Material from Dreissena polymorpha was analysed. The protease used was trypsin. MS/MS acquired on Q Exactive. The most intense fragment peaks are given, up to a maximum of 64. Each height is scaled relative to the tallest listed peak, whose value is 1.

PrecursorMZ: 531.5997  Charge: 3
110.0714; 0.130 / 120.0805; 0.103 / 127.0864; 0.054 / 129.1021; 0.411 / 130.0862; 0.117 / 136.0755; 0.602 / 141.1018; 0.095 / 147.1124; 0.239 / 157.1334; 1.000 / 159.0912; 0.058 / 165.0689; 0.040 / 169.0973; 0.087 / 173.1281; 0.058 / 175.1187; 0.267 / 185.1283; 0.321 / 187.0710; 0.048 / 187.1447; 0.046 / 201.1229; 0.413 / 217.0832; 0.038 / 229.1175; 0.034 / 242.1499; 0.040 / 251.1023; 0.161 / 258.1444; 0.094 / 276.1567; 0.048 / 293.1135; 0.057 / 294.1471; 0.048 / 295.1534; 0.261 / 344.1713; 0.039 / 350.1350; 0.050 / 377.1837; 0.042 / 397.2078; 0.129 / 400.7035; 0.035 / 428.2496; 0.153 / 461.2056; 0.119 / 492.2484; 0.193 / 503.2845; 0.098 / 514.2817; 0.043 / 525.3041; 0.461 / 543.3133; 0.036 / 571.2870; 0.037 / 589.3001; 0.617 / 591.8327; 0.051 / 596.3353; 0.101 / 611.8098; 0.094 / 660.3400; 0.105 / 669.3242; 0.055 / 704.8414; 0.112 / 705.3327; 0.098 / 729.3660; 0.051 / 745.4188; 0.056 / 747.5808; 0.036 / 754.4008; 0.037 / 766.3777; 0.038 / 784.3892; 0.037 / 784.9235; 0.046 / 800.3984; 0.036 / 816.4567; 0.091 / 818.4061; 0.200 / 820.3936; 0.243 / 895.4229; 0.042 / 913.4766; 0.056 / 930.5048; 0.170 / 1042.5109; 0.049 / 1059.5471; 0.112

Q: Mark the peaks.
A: 147.11 is y(1) +K, 276.16 is y(2) +E, 503.28 is y(4) +NL, 745.42 is y(6) +NK, 816.46 is y(7) +A, 930.50 is y(8) +N, 1059.55 is y(9) +E, 611.81 is y(10)^2 +Y, 669.32 is y(11)^2 +D, 704.84 is y(12)^2 +A, 185.13 is b(2) +AL, 129.10 is y(1)-H2O, 130.09 is y(1)-NH3, 258.14 is y(2)-H2O, 913.48 is y(8)-NH3, 1042.51 is y(9)-NH3, 157.13 is a(2), 350.14 is int(ADY), 136.08 is Imm-Y

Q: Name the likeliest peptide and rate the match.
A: {"ALADYENANKNLEK": "near certain, 99%"}
Another precursor seems to contribute: M[Oxidation]QKEITALAPPTM[Oxidation]K, charge 3, m/z 530.95; its peaks: 294.15 is y(2), 492.25 is y(4), 589.30 is y(5), 660.34 is y(6), 818.41 is b(7)